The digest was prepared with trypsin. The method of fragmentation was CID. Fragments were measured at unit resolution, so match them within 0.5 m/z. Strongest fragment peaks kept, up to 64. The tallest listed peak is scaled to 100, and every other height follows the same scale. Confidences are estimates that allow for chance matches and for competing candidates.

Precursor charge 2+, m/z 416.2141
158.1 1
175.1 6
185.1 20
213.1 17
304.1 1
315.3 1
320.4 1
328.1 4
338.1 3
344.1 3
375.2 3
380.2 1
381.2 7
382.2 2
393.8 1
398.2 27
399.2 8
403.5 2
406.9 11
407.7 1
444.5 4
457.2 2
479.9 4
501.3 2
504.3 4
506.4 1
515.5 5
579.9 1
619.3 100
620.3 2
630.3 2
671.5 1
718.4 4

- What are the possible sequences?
  LVDEAER
Posterior probability: 99%

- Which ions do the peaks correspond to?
  - 175.1: y1
- 185.1: a2
- 213.1: b2
- 304.1: y2
- 328.1: b3
- 375.2: y3
- 457.2: b4
- 504.3: y4
- 619.3: y5
- 620.3: y5 M+1
- 718.4: y6

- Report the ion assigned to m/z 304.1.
  m/z 304.1 corresponds to y2, i.e. the last 2 residues (ER), charge 1+.

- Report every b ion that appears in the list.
  b2, b3 and b4.

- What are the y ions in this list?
  y1, y2, y3, y4, y5 and y6.

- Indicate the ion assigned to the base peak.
  You are looking at y5 at m/z 619.3, which corresponds to the last 5 residues (DEAER), charge 1+.